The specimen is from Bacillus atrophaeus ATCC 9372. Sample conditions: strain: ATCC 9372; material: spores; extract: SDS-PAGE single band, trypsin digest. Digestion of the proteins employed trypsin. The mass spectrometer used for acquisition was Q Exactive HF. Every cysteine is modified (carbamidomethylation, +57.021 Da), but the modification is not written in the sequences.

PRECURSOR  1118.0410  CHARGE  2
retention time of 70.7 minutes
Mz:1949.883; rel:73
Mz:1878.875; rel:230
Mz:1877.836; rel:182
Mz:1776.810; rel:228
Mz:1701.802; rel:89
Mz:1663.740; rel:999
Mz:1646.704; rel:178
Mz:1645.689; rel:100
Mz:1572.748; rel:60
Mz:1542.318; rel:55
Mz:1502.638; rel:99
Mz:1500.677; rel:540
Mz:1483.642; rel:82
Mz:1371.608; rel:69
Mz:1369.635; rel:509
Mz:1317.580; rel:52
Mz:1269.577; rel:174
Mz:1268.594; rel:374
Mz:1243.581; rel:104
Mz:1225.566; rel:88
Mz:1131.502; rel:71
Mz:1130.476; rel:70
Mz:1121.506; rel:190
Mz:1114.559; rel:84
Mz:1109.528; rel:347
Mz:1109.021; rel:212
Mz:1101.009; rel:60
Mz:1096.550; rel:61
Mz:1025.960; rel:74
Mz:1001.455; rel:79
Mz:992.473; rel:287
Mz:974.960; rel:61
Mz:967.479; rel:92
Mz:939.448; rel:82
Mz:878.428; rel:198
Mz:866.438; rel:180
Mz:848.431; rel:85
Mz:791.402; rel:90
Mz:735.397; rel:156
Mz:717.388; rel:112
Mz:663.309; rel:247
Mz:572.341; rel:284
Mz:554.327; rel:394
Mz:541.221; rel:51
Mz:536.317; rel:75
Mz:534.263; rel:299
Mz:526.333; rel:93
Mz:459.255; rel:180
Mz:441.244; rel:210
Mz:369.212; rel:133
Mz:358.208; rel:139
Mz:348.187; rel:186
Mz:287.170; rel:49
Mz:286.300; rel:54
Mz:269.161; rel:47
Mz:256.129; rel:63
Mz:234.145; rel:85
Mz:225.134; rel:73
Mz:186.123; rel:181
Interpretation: GKTATIYMTFENSKEWNSK [near certain]
Intensity explained: 80% | Observed mass: 2234.067 Da
Assigned peaks: {"186.12": "b2", "234.15": "y2", "269.16": "b3-H2O", "287.17": "b3", "348.19": "y3", "358.21": "b4", "441.24": "b5-H2O", "459.26": "b5", "534.26": "y4", "554.33": "b6-H2O", "572.34": "b6", "663.31": "y5", "717.39": "b7-H2O", "735.40": "b7", "791.40": "y6", "848.43": "b8-H2O", "866.44": "b8", "878.43": "y7", "939.45": "y15++", "967.48": "b9", "974.96": "y16++", "992.47": "y8", "1001.46": "b17++", "1096.55": "b10-H2O", "1109.02": "p-H2O++", "1109.53": "p-NH3++", "1114.56": "b10", "1121.51": "y9", "1243.58": "b11", "1268.59": "y10", "1369.64": "y11", "1483.64": "y12-NH3", "1500.68": "y12", "1572.75": "b14", "1646.70": "y13-NH3", "1663.74": "y13", "1701.80": "b15", "1776.81": "y14"}